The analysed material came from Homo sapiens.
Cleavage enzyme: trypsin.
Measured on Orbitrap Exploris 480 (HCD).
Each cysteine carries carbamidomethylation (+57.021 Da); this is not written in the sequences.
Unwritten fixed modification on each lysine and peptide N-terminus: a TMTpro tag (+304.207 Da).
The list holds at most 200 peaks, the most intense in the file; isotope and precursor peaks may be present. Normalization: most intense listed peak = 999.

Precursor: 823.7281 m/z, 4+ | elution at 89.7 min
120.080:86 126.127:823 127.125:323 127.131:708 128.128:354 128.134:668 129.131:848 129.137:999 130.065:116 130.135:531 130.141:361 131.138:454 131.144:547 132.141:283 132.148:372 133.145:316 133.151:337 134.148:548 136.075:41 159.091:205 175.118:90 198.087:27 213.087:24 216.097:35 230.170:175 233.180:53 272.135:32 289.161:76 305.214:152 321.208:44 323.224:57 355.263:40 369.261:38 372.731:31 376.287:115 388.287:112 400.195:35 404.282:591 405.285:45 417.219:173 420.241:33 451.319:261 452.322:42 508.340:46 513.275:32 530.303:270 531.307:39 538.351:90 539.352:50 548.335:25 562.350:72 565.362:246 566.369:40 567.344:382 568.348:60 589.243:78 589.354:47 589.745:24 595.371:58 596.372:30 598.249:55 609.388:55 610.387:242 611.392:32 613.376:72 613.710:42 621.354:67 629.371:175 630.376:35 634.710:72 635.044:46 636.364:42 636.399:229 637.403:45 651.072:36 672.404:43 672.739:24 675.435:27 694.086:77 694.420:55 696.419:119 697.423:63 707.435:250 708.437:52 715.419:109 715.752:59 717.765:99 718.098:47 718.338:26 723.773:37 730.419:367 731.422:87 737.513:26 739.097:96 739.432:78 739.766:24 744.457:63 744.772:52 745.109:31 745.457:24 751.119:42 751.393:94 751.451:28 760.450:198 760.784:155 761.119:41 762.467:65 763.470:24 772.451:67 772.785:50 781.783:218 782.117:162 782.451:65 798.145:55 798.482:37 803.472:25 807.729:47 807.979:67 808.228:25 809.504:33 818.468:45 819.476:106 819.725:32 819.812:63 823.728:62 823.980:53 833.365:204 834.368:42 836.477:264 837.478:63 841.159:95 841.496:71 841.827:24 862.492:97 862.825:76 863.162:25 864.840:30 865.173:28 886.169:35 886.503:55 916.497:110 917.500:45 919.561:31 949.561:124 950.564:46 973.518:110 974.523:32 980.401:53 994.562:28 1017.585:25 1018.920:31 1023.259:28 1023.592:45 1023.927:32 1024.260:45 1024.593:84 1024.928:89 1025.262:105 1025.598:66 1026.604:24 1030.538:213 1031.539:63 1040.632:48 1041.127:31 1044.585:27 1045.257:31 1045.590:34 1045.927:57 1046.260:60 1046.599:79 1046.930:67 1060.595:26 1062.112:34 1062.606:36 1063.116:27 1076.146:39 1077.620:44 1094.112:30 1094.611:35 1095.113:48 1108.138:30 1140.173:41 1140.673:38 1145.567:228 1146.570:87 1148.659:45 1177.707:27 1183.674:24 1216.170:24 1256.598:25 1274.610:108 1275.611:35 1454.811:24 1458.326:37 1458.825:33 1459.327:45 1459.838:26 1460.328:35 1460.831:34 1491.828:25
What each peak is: tag reporter = 129.137; tag reporter = 129.131; tag reporter = 126.127; tag reporter = 127.131; tag reporter = 128.134; tag reporter = 134.148; tag reporter = 131.144; tag reporter = 130.135; tag reporter = 131.138; tag reporter = 132.148; tag reporter = 130.141; tag reporter = 128.128; tag reporter = 133.151; tag reporter = 127.125; tag reporter = 133.145; tag reporter = 132.141; y7-H2O²⁺ = 530.303; y5 = 836.477; y1 = 451.319; y4 = 707.435; y2 = 565.362; y3 = 636.399; b12³⁺ = 781.783; b12³⁺ 13C = 782.117; tag ion = 305.214; y6 = 949.561; b10³⁺ = 715.419; b13³⁺ = 819.476; b14³⁺ = 862.492; b11³⁺ = 739.097; b11³⁺ 13C = 739.432; b14³⁺ 13C = 862.825; b8³⁺ = 634.710; parent-CH4SO⁴⁺ 13C = 807.979; b5²⁺ = 621.354; b12³⁺ 13C2 = 782.451; y5 13C = 837.478; b13³⁺ 13C = 819.812; parent⁴⁺ = 823.728; b10³⁺ 13C = 715.752; b15³⁺ 13C = 886.503; parent⁴⁺ 13C = 823.980; y4 13C = 708.437; parent-CH4SO⁴⁺ = 807.729; y6 13C = 950.564; b8³⁺ 13C = 635.044; y5-H2O = 818.468; y8 = 1148.659; y3 13C = 637.403; y7 = 1077.620; b9³⁺ = 672.404; y1 13C = 452.322; y2 13C = 566.369; b1²⁺ = 369.261; b15³⁺ = 886.169; b11²⁺ = 1108.138; b5-CH4SO = 1177.707; b1 = 737.513; y7-NH3 = 1060.595; y2-NH3 = 548.335; y13-NH3²⁺ = 1017.585; parent-CH4SO⁴⁺ 13C2 = 808.228; b14³⁺ 13C2 = 863.162; b9³⁺ 13C = 672.739; b11³⁺ 13C2 = 739.766
Suggested sequence: KM(ox)EIDLKDLEAQIEAANK - firm, 99%
Molecular formula: C120[13C]28H251N27[15N]8O44S
Protein's organism: Homo sapiens
Observed mass: 3290.883 Da
Order taken from the database: M2-D5, L6-D8